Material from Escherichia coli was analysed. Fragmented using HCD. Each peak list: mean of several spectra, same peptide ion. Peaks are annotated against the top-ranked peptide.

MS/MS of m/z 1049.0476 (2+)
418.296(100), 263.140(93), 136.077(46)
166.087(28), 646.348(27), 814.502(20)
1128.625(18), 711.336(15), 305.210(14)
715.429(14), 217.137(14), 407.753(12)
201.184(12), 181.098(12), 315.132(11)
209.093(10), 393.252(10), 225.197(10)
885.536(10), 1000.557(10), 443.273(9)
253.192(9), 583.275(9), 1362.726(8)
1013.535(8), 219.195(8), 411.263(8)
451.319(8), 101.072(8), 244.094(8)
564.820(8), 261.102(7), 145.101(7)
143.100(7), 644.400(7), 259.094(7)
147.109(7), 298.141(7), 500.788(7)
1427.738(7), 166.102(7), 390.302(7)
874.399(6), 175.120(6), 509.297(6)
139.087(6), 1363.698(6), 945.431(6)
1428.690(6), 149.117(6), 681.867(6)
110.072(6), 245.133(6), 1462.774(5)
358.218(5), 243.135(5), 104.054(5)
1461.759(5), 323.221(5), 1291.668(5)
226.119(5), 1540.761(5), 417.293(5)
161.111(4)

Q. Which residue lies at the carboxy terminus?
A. Phenylalanine, F.

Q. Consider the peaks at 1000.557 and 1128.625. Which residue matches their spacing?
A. gap=128.068; residue=glutamine (Q); residue mass=128.059

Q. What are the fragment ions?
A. 166.087 (y1 +F) | 263.140 (y2 +P) | 418.296 (b1 +(+304.21)-I) | 644.400 (b3 +PE) | 715.429 (b4 +A) | 814.502 (b5 +V) | 885.536 (b6 +A) | 1000.557 (b7 +D) | 1128.625 (b8 +Q) | 1291.668 (b9 +Y) | 1362.726 (b10 +A) | 245.133 (y2-H2O) | 390.302 (a1) | 243.135 (int(IE)) | 244.094 (int(DQ)) | 298.141 (int(PEA)) | 315.132 (int(ADQ)) | 583.275 (int(PEAVAD)) | 101.072 (Imm-Q) | 104.054 (Imm-M) | 136.077 (Imm-Y) | 305.210 (whole tag)

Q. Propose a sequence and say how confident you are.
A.
1. (+304.21)-IPEAVADQYAVMIEPF, near certain, 99%

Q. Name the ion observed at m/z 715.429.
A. mz=715.429; ion=b4; description=the first 4 residues (IPEA), charge 1+